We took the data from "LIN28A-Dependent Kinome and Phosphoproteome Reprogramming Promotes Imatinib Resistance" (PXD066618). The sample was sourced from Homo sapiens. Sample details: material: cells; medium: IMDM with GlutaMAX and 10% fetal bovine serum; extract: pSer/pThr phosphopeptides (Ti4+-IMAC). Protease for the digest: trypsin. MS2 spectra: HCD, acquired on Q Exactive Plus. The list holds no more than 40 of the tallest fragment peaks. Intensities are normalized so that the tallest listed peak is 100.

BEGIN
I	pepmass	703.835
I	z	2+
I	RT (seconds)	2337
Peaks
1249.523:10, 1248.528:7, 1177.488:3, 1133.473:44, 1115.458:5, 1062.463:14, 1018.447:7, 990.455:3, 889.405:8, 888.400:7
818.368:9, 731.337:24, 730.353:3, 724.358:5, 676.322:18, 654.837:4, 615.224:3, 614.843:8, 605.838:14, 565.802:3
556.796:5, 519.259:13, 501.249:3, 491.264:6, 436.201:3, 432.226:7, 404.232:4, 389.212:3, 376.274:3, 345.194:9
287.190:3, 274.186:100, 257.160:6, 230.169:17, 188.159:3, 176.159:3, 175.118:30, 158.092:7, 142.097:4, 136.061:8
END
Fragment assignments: 175.12 (y1), 274.19 (y2), 389.21 (y3), 676.32 (y6), 888.40 (y8), 1062.46 (y10), 345.19 (b1), 432.23 (b2), 519.26 (b3), 731.34 (b5), 818.37 (b6), 889.41 (b7), 1018.45 (b8), 1133.47 (b9), 158.09 (y1-NH3), 257.16 (y2-NH3), 501.25 (b3-H2O), 1115.46 (b9-H2O), 404.23 (a2), 491.26 (a3), 990.46 (a8), 615.22 (internal PDSAED), 230.17 (cleaved tag)
Candidates:
#1 [TMT6plex]-DSSPDSAEDVR, very strong
Calculated mass: 1405.6524 Da; Share of listed intensity explained: 80%; Bond coverage: 9 of 10; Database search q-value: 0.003; Termini: one end was not made by the enzyme; Residues the ladder does not order: P4-D5